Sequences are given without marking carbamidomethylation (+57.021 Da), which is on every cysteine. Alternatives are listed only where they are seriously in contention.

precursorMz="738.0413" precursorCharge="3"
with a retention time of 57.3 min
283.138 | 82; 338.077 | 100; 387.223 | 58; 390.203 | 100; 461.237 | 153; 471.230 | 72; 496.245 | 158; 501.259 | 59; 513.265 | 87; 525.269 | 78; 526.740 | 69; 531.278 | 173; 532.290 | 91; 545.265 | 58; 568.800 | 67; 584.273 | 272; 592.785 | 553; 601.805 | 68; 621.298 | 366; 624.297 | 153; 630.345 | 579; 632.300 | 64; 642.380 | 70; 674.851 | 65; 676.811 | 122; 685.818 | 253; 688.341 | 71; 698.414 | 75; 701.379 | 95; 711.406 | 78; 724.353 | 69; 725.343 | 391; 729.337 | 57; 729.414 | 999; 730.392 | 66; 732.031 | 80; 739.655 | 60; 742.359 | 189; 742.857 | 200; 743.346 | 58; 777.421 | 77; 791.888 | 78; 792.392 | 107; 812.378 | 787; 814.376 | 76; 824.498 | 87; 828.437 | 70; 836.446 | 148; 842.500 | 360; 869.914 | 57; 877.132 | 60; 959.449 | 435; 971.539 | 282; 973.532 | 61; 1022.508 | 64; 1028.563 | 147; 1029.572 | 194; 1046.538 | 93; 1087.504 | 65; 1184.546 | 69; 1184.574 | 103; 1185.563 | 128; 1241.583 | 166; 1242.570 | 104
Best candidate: DKSTVVVIEGPQFSTYAENK (near certain, 99%)
Modifications: none | Formula: C98H154N24O34 | Theoretical neutral mass: 2211.1059 Da | Share of listed intensity explained: 73% | Backbone bonds with an ion: 13 of 19 | Protein match: Purine nucleoside phosphorylase (BJG266_LOCUS37336, A0A818LVY3) | Residues: 162-181 | Observed mass: 2211.102 Da | Order not shown by the fragments: D1-V5, E18-K20
Peak labels: int. GPQ (283.138); int. STVV (387.223); y3 (390.203); y4 (461.237); y8-H2O²⁺ (471.230); b5-H2O (513.265); b5 (531.278); y10-NH3²⁺ (584.273); y10²⁺ (592.785); y11²⁺ (621.298); y5 (624.297); b6 (630.345); y12-H2O²⁺ (676.811); y12²⁺ (685.818); b7-H2O (711.406); y6 (725.343); b7 (729.414); precursor-H2O³⁺ (732.031); y13²⁺ (742.359); y13²⁺+i (742.857); y14²⁺ (791.888); y14²⁺+i (792.392); y7 (812.378); b8-H2O (824.498); b8 (842.500); y8 (959.449); b9 (971.539); b10 (1028.563); y9 (1087.504); y10 (1184.546); y11 (1241.583)

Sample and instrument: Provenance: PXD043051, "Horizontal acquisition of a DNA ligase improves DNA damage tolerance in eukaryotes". The sample comes from Adineta vaga. Experimental condition: material: whole animal soluble protein extract. The digest was prepared with trypsin. The peptides were measured on timsTOF Pro.